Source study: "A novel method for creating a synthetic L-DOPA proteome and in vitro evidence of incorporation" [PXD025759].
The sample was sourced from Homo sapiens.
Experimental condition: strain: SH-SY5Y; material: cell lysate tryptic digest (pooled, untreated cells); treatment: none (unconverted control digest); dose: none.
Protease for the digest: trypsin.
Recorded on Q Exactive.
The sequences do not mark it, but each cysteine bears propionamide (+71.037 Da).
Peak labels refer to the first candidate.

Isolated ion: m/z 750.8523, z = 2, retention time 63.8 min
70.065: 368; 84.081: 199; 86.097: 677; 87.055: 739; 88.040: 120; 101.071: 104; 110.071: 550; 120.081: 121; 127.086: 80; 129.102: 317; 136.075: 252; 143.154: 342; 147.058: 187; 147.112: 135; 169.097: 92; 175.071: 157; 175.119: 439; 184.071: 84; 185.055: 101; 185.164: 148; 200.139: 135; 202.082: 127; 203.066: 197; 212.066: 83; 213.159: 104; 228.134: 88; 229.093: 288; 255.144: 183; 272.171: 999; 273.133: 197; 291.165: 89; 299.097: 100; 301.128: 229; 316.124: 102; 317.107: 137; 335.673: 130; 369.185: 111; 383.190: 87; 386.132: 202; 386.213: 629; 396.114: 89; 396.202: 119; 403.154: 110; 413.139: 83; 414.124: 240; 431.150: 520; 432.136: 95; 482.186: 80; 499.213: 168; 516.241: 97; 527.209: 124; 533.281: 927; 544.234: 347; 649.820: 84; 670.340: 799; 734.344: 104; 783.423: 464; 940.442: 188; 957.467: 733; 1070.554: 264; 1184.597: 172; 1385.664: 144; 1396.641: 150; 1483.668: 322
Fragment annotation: 175.12 y1 | 272.17 y2 | 386.21 y3 | 533.28 y4 | 670.34 y5 | 783.42 y6 | 957.47 y7 | 1070.55 y8 | 1184.60 y9 | 649.82 y10^2+ | 1385.66 y11 | 203.07 b2 | 317.11 b3 | 431.15 b4 | 544.23 b5 | 255.14 y2-17 | 369.19 y3-17 | 940.44 y7-17 | 185.06 b2-18 | 299.10 b3-18 | 413.14 b4-18 | 414.12 b4-17 | 527.21 b5-17 | 88.04 a1 | 175.07 a2 | 403.15 a4 | 516.24 a5 | 184.07 internal SN-18 | 200.14 internal NL-28 | 202.08 internal SN | 228.13 internal NL | 229.09 internal NN | 316.12 internal SNN | 70.07 P immonium | 86.10 L/I immonium | 87.06 N immonium | 110.07 H immonium | 120.08 F immonium
Leading candidate: DSNNLCLHFNPR
ID confidence: 99%
Mods: only the fixed ones; Bonds covered: 11 of 11; From protein: Galectin-1 (LGALS1, P09382); Residues: 38-49; Protein's organism: Homo sapiens; Precursor neutral mass: 1499.690 Da; Stretches of unproven order: none